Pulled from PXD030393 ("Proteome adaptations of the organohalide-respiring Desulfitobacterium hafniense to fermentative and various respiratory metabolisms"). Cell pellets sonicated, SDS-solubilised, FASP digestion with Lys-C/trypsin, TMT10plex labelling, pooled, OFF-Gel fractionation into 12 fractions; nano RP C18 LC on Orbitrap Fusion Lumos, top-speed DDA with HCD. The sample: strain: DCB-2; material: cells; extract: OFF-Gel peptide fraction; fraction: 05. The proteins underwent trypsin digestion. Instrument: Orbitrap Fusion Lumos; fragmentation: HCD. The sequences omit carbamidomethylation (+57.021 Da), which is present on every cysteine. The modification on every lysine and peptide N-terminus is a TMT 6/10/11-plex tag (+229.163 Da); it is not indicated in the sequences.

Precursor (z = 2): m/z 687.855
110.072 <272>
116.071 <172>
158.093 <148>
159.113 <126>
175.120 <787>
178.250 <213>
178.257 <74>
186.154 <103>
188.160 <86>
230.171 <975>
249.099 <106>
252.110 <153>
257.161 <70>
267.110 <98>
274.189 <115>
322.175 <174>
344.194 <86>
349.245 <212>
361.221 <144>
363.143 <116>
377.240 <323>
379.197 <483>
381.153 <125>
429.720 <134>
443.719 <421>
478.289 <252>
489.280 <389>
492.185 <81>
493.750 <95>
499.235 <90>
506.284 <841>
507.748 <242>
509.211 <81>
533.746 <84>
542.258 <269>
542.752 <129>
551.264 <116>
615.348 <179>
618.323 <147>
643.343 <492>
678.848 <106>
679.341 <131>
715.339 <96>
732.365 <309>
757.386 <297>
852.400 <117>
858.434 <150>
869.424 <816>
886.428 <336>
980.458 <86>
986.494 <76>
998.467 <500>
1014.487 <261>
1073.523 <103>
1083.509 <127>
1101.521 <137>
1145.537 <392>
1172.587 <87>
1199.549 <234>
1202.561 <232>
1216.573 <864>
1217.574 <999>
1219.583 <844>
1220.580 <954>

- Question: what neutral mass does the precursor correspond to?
  1373.695 Da [(m/z − 1.00728) × 2].

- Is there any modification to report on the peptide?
  No reportable modification.

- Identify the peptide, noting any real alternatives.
  1) FEHNEQSVR - confident

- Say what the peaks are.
  230.171  intact tag
506.284  b2
869.424  y7
175.120  y1
998.467  y8
643.343  b3
379.197  b4++
443.719  b5++
489.280  y4
886.428  b5
377.240  b1
732.365  y6
757.386  b4
110.072  Imm-H
542.258  b7-H2O++
1014.487  b6
478.289  a2
507.748  b6++
349.245  a1
615.348  a3
252.110  internal-HN
858.434  a5
158.093  y1-NH3
618.323  y5
361.221  y3
1101.521  b7
679.341  p-NH3++
542.752  b7-NH3++
1083.509  b7-H2O
381.153  internal-EHN
852.400  y7-NH3
363.143  internal-EHN-H2O
551.264  b7++
274.189  y2
249.099  internal-EH-H2O
678.848  p-H2O++
1073.523  a7
267.110  internal-EH
715.339  y6-NH3
499.235  b6-NH3++
980.458  y8-H2O
344.194  y3-NH3
509.211  internal-HNEQ
986.494  a6
257.161  y2-NH3

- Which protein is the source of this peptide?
  Deoxyguanosinetriphosphate triphosphohydrolase (Dhaf_4219, B8FTY4), residues 130 to 138.

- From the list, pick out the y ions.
  y1, y2, y3, y4, y5, y6, y7 and y8.

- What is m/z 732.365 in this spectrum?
  m/z: 732.365 | Ion: y6 | Description: the last 6 residues (NEQSVR), charge 1+

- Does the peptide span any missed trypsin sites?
  The peptide contains none.